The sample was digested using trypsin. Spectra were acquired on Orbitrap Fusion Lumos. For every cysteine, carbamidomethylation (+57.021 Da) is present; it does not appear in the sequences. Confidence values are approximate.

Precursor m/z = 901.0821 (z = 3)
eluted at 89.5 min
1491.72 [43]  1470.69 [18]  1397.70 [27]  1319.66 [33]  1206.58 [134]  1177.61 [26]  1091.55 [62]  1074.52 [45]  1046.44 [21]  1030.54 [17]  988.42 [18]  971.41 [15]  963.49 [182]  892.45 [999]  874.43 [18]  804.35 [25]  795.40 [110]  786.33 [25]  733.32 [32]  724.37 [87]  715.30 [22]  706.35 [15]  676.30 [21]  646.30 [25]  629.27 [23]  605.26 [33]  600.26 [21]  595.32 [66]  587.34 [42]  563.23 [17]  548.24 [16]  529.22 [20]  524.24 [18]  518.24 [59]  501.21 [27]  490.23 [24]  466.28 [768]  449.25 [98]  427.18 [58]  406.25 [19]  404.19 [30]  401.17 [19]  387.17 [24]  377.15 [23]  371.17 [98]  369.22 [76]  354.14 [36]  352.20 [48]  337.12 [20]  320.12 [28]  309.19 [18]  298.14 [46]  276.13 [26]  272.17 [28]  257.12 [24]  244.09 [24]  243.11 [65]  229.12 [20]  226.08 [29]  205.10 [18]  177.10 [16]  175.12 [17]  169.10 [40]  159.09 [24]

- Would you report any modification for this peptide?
  No, none.

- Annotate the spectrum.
  imm W at 159.09, internal AP at 169.10, y1 at 175.12, internal GF-28 at 177.10, internal GF at 205.10, b2-17 at 226.08, b2 at 243.11, internal DQ at 244.09, y2 at 272.17, internal QF at 276.13, internal PAE at 298.14, internal FGD at 320.12, y3-17 at 352.20, b3-17 at 354.14, y3 at 369.22, b3 at 371.17, internal GFGD at 377.15, internal GDLD at 401.17, internal PAEE at 427.18, y4-17 at 449.25, y4 at 466.28, b4-17 at 501.21, b4 at 518.24, internal PAEEP at 524.24, y5 at 595.32, b5-17 at 629.27, b5 at 646.30, y6-18 at 706.35, y6 at 724.37, y7 at 795.40, y8 at 892.45, y9 at 963.49, b8-18 at 988.42, b9-17 at 1046.44, y10-17 at 1074.52, y10 at 1091.55, y11 at 1206.58, y12 at 1319.66, y14 at 1491.72

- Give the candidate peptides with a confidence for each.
  NQQFQSSWGFGDLDQAPAEEPPPR (confident)
Probably mixed in: GAGAFGYFEVTNPEITK, 2+, precursor 900.94. Ions: b4 at 257.12, b5 at 404.19, y5 at 587.34, y9 at 1030.54, y10 at 1177.61, y12 at 1397.70